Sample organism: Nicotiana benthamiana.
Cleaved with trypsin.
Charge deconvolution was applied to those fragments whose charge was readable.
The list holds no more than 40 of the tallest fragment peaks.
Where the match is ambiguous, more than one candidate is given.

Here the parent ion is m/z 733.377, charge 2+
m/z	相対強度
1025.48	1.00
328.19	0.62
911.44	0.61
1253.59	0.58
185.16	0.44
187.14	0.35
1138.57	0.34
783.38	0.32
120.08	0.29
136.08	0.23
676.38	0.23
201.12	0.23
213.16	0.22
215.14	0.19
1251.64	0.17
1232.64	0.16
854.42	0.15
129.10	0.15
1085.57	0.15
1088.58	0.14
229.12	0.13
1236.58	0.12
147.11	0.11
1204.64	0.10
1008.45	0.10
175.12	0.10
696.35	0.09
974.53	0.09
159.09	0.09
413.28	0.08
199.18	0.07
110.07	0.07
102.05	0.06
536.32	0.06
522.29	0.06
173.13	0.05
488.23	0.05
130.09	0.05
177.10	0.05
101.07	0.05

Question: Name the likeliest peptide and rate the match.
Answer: VLDINGASC(cam)FLTR
How sure: very strong, 99%

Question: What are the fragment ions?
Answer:
mz,ion
1025.48,y9
328.19,b3
911.44,y8
1253.59,y11
185.16,a2
187.14,int(LT-CO)
1138.57,y10
783.38,y6
120.08,imm. F
201.12,int(LD-CO)
213.16,b2
215.14,int(LT)
854.42,y7
229.12,int(LD)
1236.58,y11-NH3
1008.45,y9-NH3
175.12,y1
696.35,y5
536.32,y4

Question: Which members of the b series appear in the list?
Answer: b2 and b3.

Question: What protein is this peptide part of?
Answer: Aminomethyltransferase (LOC104231511, A0A1U7X8P5, Nicotiana sylvestris), residues 212 to 224.